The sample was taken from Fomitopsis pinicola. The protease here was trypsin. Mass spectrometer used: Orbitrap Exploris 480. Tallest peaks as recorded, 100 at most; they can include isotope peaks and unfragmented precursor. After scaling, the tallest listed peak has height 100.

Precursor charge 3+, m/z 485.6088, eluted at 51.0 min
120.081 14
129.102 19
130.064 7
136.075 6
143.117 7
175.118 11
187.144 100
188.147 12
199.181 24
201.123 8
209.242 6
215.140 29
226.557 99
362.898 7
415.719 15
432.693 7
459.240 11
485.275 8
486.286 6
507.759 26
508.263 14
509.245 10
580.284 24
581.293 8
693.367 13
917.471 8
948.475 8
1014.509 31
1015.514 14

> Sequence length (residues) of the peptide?
13 residues in total.

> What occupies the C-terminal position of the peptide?
Arginine, R.

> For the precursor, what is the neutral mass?
1453.805 Da, calculated as (m/z − 1.00728) × 3.

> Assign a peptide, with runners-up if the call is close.
TLIIPSHLAYGNR
Conf.: 99%

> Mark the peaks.
136.075  Imm-Y
175.118  y1
187.144  a2
188.147  a2 M+1
215.140  b2
415.719  y7^2
459.240  y8^2
507.759  y9^2
508.263  y9^2 M+1
509.245  y4
580.284  y5
581.293  y5 M+1
693.367  y6
917.471  y8
1014.509  y9
1015.514  y9 M+1

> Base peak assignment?
That peak, m/z 187.144, is a2: the first 2 residues (TL), charge 1+, minus CO.